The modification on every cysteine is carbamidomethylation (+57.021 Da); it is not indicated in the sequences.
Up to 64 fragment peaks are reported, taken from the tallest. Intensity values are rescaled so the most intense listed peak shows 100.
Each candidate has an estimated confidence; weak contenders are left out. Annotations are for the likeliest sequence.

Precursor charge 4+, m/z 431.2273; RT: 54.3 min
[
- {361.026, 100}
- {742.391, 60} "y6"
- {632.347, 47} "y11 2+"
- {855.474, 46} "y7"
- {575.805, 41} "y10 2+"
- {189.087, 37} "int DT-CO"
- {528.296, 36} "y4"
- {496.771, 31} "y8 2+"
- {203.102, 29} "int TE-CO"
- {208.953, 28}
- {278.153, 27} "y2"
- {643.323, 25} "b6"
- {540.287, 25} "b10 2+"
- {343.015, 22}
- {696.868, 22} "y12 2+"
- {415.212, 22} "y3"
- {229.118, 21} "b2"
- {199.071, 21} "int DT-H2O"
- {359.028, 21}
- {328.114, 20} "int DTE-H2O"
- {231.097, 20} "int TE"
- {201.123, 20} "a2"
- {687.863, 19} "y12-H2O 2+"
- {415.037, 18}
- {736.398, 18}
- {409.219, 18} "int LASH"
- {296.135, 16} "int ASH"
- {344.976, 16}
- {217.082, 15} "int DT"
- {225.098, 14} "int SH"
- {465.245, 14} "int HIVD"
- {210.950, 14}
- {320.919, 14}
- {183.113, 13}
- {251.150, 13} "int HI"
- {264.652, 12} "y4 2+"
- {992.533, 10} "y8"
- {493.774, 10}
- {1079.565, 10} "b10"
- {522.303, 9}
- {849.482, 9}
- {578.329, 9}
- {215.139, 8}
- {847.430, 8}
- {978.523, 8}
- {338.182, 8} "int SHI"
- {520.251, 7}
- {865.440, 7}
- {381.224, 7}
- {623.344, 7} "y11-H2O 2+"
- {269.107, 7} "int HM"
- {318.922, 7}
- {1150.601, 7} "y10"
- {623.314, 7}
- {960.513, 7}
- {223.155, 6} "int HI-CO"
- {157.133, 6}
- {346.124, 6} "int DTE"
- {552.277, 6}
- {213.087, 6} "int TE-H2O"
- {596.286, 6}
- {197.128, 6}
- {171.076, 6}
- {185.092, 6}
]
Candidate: IDTELASHIVDLHMK
Assignment confidence: 0.99
Modifications: none
Elemental formula: C75H124N20O24S
Monoisotopic mass: 1720.8818 Da
Intensity explained: 65%
Bonds covered: 12 of 14
Protein match: DNA replication licensing factor MCM6 (MCM6, P53091)
Organism: Saccharomyces cerevisiae
Order not fixed by the main ion series: I1-D2, M14-K15

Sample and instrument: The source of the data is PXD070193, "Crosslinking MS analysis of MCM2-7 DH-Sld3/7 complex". The sample material stems from Saccharomyces cerevisiae. Conditions of this sample: run type: fraction series; material: purified MCM2-7 double hexamer-Sld3/Sld7 protein complex; treatment: BS3 crosslinking; dose: 5 mM BS3; extract: tryptic peptides, size exclusion enriched crosslinked peptides; fraction: SEC fraction 9. Enzyme used for proteolysis: trypsin. Mass spectrometer: Orbitrap Fusion Lumos.